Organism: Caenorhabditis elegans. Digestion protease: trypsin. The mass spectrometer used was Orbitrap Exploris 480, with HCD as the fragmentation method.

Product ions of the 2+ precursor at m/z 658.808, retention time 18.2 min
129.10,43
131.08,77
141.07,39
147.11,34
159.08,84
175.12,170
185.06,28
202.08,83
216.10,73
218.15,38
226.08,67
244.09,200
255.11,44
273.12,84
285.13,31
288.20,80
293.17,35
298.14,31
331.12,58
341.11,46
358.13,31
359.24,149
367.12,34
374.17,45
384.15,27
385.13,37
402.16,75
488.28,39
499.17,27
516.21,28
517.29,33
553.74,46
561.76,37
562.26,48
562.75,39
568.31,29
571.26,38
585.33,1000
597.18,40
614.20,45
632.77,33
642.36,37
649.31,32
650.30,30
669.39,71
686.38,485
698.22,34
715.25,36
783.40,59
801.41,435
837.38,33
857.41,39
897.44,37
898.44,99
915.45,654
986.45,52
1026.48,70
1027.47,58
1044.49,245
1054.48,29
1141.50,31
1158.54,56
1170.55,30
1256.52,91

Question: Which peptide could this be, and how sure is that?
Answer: ASNENDTPEALR
Confidence: almost certain

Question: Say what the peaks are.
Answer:
175.12 y1
288.20 y2
359.24 y3
488.28 y4
585.33 y5
686.38 y6
801.41 y7
915.45 y8
1044.49 y9
1158.54 y10
159.08 b2
273.12 b3
402.16 b4
516.21 b5
568.31 y5-NH3
783.40 y7-H2O
897.44 y8-H2O
1026.48 y9-H2O
1141.50 y10-NH3
571.26 y10-NH3++
141.07 b2-H2O
255.11 b3-H2O
384.15 b4-H2O
385.13 b4-NH3
499.17 b5-NH3
614.20 b6-NH3
715.25 b7-NH3
131.08 a2
374.17 a4
202.08 internal-SN
216.10 internal-NE-CO
226.08 internal-NE-H2O
244.09 internal-NE
331.12 internal-SNE
358.13 internal-NEN

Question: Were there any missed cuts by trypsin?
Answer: No missed sites.

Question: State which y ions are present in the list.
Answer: y1, y2, y3, y4, y5, y6, y7, y8, y9 and y10.